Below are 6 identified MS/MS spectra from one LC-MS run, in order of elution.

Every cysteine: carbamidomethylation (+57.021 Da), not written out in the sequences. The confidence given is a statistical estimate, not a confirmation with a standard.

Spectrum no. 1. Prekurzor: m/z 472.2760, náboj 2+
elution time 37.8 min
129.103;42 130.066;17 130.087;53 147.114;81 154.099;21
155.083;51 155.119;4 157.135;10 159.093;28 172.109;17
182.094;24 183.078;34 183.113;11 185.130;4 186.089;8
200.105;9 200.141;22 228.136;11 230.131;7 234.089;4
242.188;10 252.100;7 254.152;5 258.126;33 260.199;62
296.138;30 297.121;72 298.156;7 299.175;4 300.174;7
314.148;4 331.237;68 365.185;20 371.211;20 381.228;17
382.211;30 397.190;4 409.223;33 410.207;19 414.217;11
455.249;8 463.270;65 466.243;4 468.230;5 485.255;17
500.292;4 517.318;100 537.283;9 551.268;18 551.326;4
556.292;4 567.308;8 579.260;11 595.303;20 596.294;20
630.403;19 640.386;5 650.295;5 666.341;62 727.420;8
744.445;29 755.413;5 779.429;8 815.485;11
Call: QANIWALK (99%)
Modified residues: none; Species: Homo sapiens; Order taken from the database: none
Peak annotations: [(147.114, "y1"), (260.199, "y2"), (331.237, "y3"), (517.318, "y4"), (630.403, "y5"), (744.445, "y6"), (815.485, "y7"), (200.105, "b2"), (314.148, "b3"), (129.103, "y1-H2O"), (130.087, "y1-NH3"), (242.188, "y2-H2O"), (500.292, "y4-NH3"), (727.420, "y6-NH3"), (182.094, "b2-H2O"), (183.078, "b2-NH3"), (296.138, "b3-H2O"), (297.121, "b3-NH3"), (409.223, "b4-H2O"), (410.207, "b4-NH3"), (595.303, "b5-H2O"), (596.294, "b5-NH3"), (666.341, "b6-H2O"), (779.429, "b7-H2O"), (172.109, "a2"), (463.270, "p-H2O²⁺"), (157.135, "int(AL-CO)"), (185.130, "int(AL)"), (186.089, "int(AN)"), (200.141, "int(NI-CO)"), (228.136, "int(NI)"), (230.131, "int(WA-CO)"), (258.126, "int(WA)"), (299.175, "int(ANI)"), (300.174, "int(IW)"), (371.211, "int(IWA)"), (414.217, "int(NIW)"), (485.255, "int(ANIW)"), (159.093, "immonium W")]

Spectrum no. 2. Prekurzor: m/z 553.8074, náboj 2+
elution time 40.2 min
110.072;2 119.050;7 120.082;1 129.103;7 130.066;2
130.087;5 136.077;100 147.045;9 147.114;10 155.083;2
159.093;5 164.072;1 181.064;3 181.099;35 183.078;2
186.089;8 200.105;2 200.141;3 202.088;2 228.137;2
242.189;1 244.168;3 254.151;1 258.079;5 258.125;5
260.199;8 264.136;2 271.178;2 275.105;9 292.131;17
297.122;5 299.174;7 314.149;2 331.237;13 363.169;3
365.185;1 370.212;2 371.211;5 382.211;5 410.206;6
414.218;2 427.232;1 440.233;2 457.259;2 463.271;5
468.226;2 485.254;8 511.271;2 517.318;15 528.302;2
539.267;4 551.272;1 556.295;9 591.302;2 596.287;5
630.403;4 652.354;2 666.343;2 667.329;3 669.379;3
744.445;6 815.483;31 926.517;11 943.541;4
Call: YQANIWALK (99%)
Modified residues: none; Species: Homo sapiens; Order taken from the database: none
Peak annotations: [(147.114, "y1"), (260.199, "y2"), (331.237, "y3"), (517.318, "y4"), (630.403, "y5"), (744.445, "y6"), (815.483, "y7"), (943.541, "y8"), (292.131, "b2"), (363.169, "b3"), (129.103, "y1-H2O"), (130.087, "y1-NH3"), (242.189, "y2-H2O"), (926.517, "y8-NH3"), (275.105, "b2-NH3"), (264.136, "a2"), (186.089, "int(AN)"), (200.105, "int(QA)"), (200.141, "int(NI-CO)"), (228.137, "int(NI)"), (258.125, "int(WA)"), (299.174, "int(ANI)"), (314.149, "int(QAN)"), (371.211, "int(IWA)"), (414.218, "int(NIW)"), (427.232, "int(QANI)"), (485.254, "int(ANIW)"), (136.077, "immonium Y"), (159.093, "immonium W")]

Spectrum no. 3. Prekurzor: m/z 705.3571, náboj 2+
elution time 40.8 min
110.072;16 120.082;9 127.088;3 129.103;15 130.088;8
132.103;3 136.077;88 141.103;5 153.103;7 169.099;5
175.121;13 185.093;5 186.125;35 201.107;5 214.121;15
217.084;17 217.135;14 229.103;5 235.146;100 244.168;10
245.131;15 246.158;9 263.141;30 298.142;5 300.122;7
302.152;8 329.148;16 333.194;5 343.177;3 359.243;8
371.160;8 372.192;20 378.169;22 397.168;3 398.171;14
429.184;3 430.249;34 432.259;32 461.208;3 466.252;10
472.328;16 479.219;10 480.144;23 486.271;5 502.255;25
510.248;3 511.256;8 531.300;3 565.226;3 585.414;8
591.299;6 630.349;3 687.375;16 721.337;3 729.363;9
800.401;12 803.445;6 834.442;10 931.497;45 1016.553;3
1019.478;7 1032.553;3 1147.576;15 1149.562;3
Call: YVDTPFGKPSDAL (99%)
Modified residues: none; Species: Homo sapiens; Order taken from the database: Y1-V2, P9-A12
Peak annotations: [(132.103, "y1"), (502.255, "y5"), (630.349, "y6"), (687.375, "y7"), (834.442, "y8"), (931.497, "y9"), (466.252, "y9²⁺"), (1032.553, "y10"), (1147.576, "y11"), (263.141, "b2"), (378.169, "b3"), (479.219, "b4"), (245.131, "b2-H2O"), (461.208, "b4-H2O"), (235.146, "a2"), (185.093, "int(PS)"), (186.125, "int(GK)"), (217.084, "int(DT)"), (300.122, "int(PSD)"), (302.152, "int(PFG)"), (333.194, "int(FGK)"), (371.160, "int(PSDA)"), (430.249, "int(PFGK)"), (120.082, "immonium F"), (136.077, "immonium Y")]

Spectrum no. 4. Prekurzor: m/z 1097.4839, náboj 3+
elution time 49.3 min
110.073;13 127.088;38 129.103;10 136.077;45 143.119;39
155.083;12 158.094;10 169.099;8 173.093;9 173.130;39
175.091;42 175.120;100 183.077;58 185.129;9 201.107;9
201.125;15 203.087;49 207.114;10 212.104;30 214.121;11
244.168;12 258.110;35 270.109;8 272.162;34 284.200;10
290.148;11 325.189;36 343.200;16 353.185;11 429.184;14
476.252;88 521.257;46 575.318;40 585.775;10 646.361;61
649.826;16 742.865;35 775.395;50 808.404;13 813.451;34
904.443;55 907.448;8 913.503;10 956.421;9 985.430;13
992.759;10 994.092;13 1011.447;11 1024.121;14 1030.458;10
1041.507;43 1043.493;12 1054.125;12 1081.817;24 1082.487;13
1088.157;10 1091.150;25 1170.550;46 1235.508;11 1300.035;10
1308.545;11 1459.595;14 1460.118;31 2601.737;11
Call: [Carbamyl]-AGICYASIAMATDYDCWKEHEEAVSVDR (90%)
Modified residues: carbamylation on the N-terminus; Species: Homo sapiens; Order taken from the database: A1-C16, S25-V26
Peak annotations: [(175.120, "y1"), (290.148, "y2"), (476.252, "y4"), (575.318, "y5"), (646.361, "y6"), (775.395, "y7"), (904.443, "y8"), (1041.507, "y9"), (521.257, "y9²⁺"), (1170.550, "y10"), (585.775, "y10²⁺"), (649.826, "y11²⁺"), (742.865, "y12²⁺"), (158.094, "y1-NH3"), (155.083, "int(AT-H2O)"), (173.093, "int(AT)"), (173.130, "int(SI-CO)"), (175.091, "int(AM-CO)"), (185.129, "int(IA)"), (201.125, "int(SI)"), (203.087, "int(AM)"), (272.162, "int(ASI)"), (343.200, "int(ASIA)"), (110.073, "immonium H"), (136.077, "immonium Y")]

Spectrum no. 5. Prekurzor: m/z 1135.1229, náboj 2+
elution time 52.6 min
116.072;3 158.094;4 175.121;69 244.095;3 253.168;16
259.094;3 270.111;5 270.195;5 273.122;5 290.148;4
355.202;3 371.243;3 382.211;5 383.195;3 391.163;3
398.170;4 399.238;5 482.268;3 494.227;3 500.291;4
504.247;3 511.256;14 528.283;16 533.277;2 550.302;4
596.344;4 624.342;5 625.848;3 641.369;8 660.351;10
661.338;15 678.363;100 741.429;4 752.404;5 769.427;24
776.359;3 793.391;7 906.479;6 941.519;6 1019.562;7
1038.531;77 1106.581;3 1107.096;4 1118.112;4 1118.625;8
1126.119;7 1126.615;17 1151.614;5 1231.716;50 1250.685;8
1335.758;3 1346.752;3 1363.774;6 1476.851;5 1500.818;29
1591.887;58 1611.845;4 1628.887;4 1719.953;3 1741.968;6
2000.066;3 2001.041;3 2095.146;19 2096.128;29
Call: LREEIQPGDIVIIDQFIDR (99%)
Modified residues: none; Species: Homo sapiens; Order taken from the database: L1-R2, P7-G8, F16-I17
Peak annotations: [(175.121, "y1"), (290.148, "y2"), (550.302, "y4"), (678.363, "y5"), (793.391, "y6"), (906.479, "y7"), (1019.562, "y8"), (1118.625, "y9"), (1231.716, "y10"), (1346.752, "y11"), (1500.818, "y13"), (1628.887, "y14"), (1741.968, "y15"), (2000.066, "y17"), (270.195, "b2"), (399.238, "b3"), (528.283, "b4"), (641.369, "b5"), (769.427, "b6"), (1038.531, "b9"), (1151.614, "b10"), (1250.685, "b11"), (625.848, "b11²⁺"), (1363.774, "b12"), (1476.851, "b13"), (1591.887, "b14"), (1719.953, "b15"), (2095.146, "b18"), (158.094, "y1-NH3"), (273.122, "y2-NH3"), (533.277, "y4-NH3"), (660.351, "y5-H2O"), (661.338, "y5-NH3"), (776.359, "y6-NH3"), (1611.845, "y14-NH3"), (253.168, "b2-NH3"), (382.211, "b3-NH3"), (511.256, "b4-NH3"), (624.342, "b5-NH3"), (752.404, "b6-NH3"), (371.243, "a3"), (500.291, "a4"), (741.429, "a6"), (1126.119, "p-H2O²⁺"), (1126.615, "p-NH3²⁺"), (244.095, "int(DQ)"), (259.094, "int(EE)"), (270.111, "int(PGD)"), (383.195, "int(PGDI)"), (391.163, "int(DQF)"), (398.170, "int(QPGD)"), (482.268, "int(PGDIV)"), (504.247, "int(IDQF)")]

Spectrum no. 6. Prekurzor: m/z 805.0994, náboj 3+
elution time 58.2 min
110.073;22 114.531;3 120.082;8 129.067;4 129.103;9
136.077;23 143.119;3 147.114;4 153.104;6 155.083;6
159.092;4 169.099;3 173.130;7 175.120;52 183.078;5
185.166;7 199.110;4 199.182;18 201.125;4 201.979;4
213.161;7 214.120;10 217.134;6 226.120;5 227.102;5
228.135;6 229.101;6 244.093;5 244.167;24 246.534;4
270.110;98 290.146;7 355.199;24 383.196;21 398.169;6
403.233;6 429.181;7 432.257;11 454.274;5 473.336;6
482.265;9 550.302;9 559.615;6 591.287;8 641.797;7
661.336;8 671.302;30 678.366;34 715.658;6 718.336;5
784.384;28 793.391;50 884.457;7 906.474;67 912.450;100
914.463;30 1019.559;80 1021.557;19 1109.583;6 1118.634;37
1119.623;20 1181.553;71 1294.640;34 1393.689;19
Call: GSLREEIQPGDIVIIDQFIDR (90%)
Modified residues: none; Species: Homo sapiens; Order taken from the database: G1-I12
Peak annotations: [(175.120, "y1"), (290.146, "y2"), (403.233, "y3"), (550.302, "y4"), (678.366, "y5"), (793.391, "y6"), (906.474, "y7"), (1019.559, "y8"), (1118.634, "y9"), (661.336, "y5-NH3"), (270.110, "int(PGD)"), (383.196, "int(PGDI)"), (398.169, "int(QPGD)"), (482.265, "int(PGDIV)"), (120.082, "immonium F")]

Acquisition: The sample was prepared from Homo sapiens. Fragmented by HCD.